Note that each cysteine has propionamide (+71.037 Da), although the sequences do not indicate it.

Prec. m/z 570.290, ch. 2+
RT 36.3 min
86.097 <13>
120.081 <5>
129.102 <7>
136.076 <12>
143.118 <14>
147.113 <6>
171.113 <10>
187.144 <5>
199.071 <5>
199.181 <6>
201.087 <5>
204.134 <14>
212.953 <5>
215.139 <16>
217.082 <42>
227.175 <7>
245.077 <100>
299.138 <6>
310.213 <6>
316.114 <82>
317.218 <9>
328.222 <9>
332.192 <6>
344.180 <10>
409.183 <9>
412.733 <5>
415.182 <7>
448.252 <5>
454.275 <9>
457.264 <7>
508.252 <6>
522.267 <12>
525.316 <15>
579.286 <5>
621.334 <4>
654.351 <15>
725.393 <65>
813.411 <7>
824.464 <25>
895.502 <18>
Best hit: DEAVAEAHLGK
Assignment confidence: 99%
Close rivals: none
Modifications: none
Calculated mass: 1138.5619 Da
Intensity explained: 77%
Cleavages seen: 9 of 10
Protein match: Adenosylhomocysteinase (AHCY, Q3MHL4)
Protein's organism: Bos taurus
Order taken from the database: D1-E2
Assigned peaks: immonium L/I (86.097); y1-H2O (129.102); AV-CO internal (143.118); y1 (147.113); AV internal (171.113); EA internal (201.087); y2 (204.134); a2 (217.082); b2 (245.077); b3 (316.114); y3 (317.218); AEAH internal (409.183); y8++ (412.733); b4 (415.182); y9++ (448.252); y4 (454.275); y5 (525.316); y6 (654.351); y7 (725.393); y8 (824.464); y9 (895.502)

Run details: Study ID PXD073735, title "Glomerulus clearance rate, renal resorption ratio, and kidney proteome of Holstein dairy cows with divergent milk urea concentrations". The sample is from Bos taurus. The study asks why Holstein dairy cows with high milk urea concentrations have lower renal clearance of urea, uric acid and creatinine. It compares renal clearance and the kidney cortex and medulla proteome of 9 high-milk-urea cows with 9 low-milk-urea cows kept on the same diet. Sample details: strain: German Holstein; material: kidney cortex and medulla; medium: total mixed ration, 15% crude protein. The digestion used trypsin. The instrument used was Q Exactive HF.